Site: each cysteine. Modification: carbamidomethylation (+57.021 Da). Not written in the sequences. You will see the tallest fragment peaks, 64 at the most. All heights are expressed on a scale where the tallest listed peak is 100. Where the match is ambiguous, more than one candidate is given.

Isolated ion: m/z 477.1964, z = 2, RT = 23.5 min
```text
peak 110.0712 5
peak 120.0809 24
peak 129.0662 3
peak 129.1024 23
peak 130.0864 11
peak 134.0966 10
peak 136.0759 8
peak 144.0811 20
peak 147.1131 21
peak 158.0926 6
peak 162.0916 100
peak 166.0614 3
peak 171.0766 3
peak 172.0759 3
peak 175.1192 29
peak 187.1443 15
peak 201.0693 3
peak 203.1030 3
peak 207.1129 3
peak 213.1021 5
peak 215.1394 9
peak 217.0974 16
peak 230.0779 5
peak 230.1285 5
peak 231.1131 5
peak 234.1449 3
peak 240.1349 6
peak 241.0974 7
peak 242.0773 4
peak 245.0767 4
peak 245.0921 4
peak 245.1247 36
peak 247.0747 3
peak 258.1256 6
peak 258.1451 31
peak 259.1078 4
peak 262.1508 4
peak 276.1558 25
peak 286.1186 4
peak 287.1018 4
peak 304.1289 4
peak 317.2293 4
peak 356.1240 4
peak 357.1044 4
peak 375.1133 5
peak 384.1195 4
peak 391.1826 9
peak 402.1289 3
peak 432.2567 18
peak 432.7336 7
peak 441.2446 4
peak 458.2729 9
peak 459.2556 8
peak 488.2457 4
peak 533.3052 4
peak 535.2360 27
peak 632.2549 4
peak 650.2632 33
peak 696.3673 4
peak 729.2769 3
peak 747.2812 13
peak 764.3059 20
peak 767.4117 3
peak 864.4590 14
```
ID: [Acetyl]-FNDGSDEK
Conf.: 0.99
PTMs: acetylation on the N-terminus | Elemental formula: C39H56N10O18 | Monoisotopic mass: 952.3774 Da | Mass error: +0.9 ppm | Explained intensity: 53% | Source protein: ATP synthase F(1) complex subunit alpha, mitochondrial (ATP5F1A, P25705) | Protein positions: 232-239 | Protein's organism: Homo sapiens | Stretches of unproven order: G4-S5
Identified fragments: 120.0809 (imm. F); 129.1024 (y1-H2O); 130.0864 (y1-NH3); 147.1131 (y1); 162.0916 (a1); 230.0779 (internal-ND); 245.0767 (internal-DE); 258.1451 (y2-H2O); 276.1558 (y2); 286.1186 (b2-H2O); 287.1018 (b2-NH3); 304.1289 (b2); 375.1133 (internal-DGSD); 391.1826 (y3); 402.1289 (b3-NH3); 535.2360 (y5); 632.2549 (y6-H2O); 650.2632 (y6); 747.2812 (y7-NH3); 764.3059 (y7)

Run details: Source species: Homo sapiens. Conditions of this sample: clinical group: histologically normal; time: adult; material: adrenal gland; extract: SDS-PAGE gel protein fractionation; method: gel fractionation, LTQ Orbitrap Elite; fraction: 14. Protease used: trypsin. Fragmentation mode: HCD.